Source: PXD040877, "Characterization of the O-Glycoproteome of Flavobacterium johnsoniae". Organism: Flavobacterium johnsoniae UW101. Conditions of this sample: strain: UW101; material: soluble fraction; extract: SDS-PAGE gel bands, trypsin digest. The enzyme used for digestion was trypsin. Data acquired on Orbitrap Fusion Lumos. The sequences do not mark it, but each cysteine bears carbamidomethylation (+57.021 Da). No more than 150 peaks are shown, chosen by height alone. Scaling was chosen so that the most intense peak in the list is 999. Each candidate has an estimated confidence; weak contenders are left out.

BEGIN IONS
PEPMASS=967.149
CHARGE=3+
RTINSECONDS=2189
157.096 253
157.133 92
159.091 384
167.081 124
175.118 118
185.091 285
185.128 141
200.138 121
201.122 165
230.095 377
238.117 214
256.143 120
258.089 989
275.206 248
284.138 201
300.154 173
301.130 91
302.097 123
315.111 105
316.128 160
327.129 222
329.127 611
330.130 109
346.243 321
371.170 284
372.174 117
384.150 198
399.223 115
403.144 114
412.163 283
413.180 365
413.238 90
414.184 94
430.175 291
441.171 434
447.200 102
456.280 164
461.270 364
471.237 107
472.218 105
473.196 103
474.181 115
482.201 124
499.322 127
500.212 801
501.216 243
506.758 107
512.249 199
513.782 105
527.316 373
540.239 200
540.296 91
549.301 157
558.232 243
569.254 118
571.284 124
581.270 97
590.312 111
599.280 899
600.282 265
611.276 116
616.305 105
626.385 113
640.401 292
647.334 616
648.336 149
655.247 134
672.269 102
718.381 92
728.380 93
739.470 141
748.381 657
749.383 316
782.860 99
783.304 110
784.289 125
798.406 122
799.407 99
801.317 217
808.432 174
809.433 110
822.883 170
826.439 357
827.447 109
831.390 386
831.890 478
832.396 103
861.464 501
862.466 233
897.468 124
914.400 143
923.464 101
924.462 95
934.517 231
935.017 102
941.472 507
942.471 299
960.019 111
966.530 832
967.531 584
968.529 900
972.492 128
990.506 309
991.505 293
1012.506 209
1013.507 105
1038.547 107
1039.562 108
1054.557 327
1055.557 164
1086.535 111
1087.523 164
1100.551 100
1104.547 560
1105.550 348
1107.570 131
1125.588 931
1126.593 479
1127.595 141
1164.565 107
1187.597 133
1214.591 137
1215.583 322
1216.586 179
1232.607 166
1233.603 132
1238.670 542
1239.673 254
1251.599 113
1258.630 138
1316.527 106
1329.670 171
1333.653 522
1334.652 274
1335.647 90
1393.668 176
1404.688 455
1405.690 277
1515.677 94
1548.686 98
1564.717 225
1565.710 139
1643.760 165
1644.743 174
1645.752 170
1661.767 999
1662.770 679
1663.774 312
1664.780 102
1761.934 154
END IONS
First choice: SPWEVKVDIAIPCATQNELTGEDAKK 0.99
PTMs: only the fixed ones
Formula: C126H203N33O43S
Calculated monoisotopic mass: 2898.4433 Da
Intensity explained: 72%
Bond coverage: 22 of 25
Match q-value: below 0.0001
Protein match: Glutamate dehydrogenase (Fjoh_0708, A5FM33)
Neutral mass: 2898.425 Da
Stretches of unproven order: S1-P2, K6-V7
Peak assignments: 275.206 y2, 346.243 y3, 461.270 y4, 590.312 y5, 647.334 y6, 748.381 y7, 861.464 y8, 990.506 y9, 1104.547 y10, 1232.607 y11, 1333.653 y12, 1404.688 y13, 1564.717 y14, 782.860 y14++, 1661.767 y15, 831.390 y15++, 185.091 b2, 371.170 b3, 500.212 b4, 599.280 b5, 826.439 b7, 941.472 b8, 471.237 b8++, 1054.557 b9, 1125.588 b10, 1238.670 b11, 972.492 y9-H2O, 1086.535 y10-H2O, 1087.523 y10-NH3, 1214.591 y11-H2O, 1215.583 y11-NH3, 1643.760 y15-H2O, 1644.743 y15-NH3, 822.883 y15-NH3++, 167.081 b2-H2O, 482.201 b4-H2O, 581.270 b5-H2O, 808.432 b7-H2O, 1107.570 b10-H2O, 157.096 a2, 472.218 a4, 571.284 a5, 157.133 internal-IA-CO, 185.128 internal-IA, 200.138 internal-AK, 230.095 internal-PC-CO, 256.143 internal-PW-CO, 258.089 internal-PC, 284.138 internal-PW, 300.154 internal-DIA, 302.097 internal-GED, 316.128 internal-WE, 329.127 internal-PCA, 399.223 internal-VDIA, 403.144 internal-TGED, 413.180 internal-PWE, 413.238 internal-DIAI, 430.175 internal-PCAT, 456.280 internal-EVKV, 473.196 internal-TQNE, 512.249 internal-PWEV, 558.232 internal-PCATQ, 672.269 internal-PCATQN, 159.091 imm(W), 330.130 internal-PCA isotope, 372.174 b3 isotope, 414.184 internal-PWE isotope, 501.216 b4 isotope, 600.282 b5 isotope, 648.336 y6 isotope, 749.383 y7 isotope, 809.433 b7-H2O isotope, 827.447 b7 isotope, 831.890 y15++ isotope, 832.396 y15++ 2nd isotope, 862.466 y8 isotope, 942.471 b8 isotope, 991.505 y9 isotope, 1055.557 b9 isotope, 1105.550 y10 isotope, 1126.593 b10 isotope, 1127.595 b10 2nd isotope, 1216.586 y11-NH3 isotope, 1233.603 y11 isotope, 1239.673 b11 isotope, 1334.652 y12 isotope, 1335.647 y12 2nd isotope, 1405.690 y13 isotope, 1565.710 y14 isotope, 1645.752 y15-NH3 isotope, 1662.770 y15 isotope, 1663.774 y15 2nd isotope, 1664.780 y15 3rd isotope